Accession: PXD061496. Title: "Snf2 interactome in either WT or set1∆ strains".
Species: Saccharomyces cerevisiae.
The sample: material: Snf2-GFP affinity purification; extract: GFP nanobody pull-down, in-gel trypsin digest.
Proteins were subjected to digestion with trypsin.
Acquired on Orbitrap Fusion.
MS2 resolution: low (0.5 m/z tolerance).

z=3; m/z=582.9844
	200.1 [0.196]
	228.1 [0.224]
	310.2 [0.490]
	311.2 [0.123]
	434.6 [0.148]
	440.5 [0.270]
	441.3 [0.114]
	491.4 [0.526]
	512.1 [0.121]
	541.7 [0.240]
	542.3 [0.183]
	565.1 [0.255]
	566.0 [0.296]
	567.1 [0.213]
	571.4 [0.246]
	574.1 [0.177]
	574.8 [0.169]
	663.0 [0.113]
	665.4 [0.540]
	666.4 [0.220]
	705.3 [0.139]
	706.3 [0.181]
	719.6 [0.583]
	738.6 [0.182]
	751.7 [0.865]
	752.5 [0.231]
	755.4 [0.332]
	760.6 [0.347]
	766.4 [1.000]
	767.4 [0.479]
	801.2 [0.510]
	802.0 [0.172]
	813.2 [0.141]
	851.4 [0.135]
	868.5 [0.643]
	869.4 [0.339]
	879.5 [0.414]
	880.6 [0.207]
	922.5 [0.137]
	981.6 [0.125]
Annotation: 310.2: y2 +YK; 665.4: y5 +NQL; 766.4: y6 +T; 879.5: y7 +L; 440.5: y7^2; 760.6: y13^2; 228.1: b2 +NI; 755.4: b7; 868.5: b8 +L; 434.6: b8^2; 981.6: b9 +L; 491.4: b9^2; 541.7: b10^2 +T; 663.0: b12^2 +NQ; 719.6: b13^2 +L; 801.2: b14^2 +Y; 851.4: b8-17; 200.1: a2; 767.4: y6 13C; 869.4: b8 13C; 880.6: y7 13C
Best match: NINVQDALLTNQLYK [99%]
PTMs: none
Molecular formula: C77H127N21O25
Monoisotopic mass: 1745.9312 Da
Precursor mass error: +0.1 ppm
Bonds covered: 8 of 14
Protein match: Transcription regulatory protein SNF2 (SNF2, P22082)
Species: Saccharomyces cerevisiae
Measured neutral mass: 1745.931 Da
Order not fixed by the main ion series: N1-I2, N3-A7, N11-Q12